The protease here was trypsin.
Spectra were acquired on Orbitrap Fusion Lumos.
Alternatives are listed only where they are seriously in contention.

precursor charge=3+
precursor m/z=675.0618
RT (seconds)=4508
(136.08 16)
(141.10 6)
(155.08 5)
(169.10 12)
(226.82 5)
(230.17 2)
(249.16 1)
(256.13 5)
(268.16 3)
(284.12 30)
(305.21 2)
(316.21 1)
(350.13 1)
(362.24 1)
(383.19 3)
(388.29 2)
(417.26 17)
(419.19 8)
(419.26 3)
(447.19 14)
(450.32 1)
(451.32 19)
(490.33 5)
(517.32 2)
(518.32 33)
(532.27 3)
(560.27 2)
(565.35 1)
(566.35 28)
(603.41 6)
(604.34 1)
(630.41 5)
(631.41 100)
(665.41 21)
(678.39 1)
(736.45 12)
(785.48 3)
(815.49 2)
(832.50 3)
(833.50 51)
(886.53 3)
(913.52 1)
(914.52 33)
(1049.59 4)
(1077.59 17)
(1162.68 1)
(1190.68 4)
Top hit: [+304.2071]-GGVIPGEYIPAVDK[+304.2071]
Assignment confidence: 0.99
Explained intensity: 91%
Bond coverage: 12 of 13
Order taken from the database: P5-G6
Marked peaks: immonium Y at 136.08, internal PA-CO at 141.10, internal PG at 155.08, internal PA at 169.10, internal IPG at 268.16, internal PGE at 284.12, intact tag at 305.21, internal GEY at 350.13, b1 at 362.24, internal PAVD at 383.19, y5^2 at 417.26, b2 at 419.26, internal PGEY at 447.19, y1 at 451.32, a3 at 490.33, b3 at 518.32, internal PGEYI at 560.27, y2 at 566.35, a4 at 603.41, b4 at 631.41, y3 at 665.41, y4 at 736.45, b6 at 785.48, y5-H2O at 815.49, y5 at 833.50, a7 at 886.53, b7 at 914.52, a8 at 1049.59, b8 at 1077.59, a9 at 1162.68, b9 at 1190.68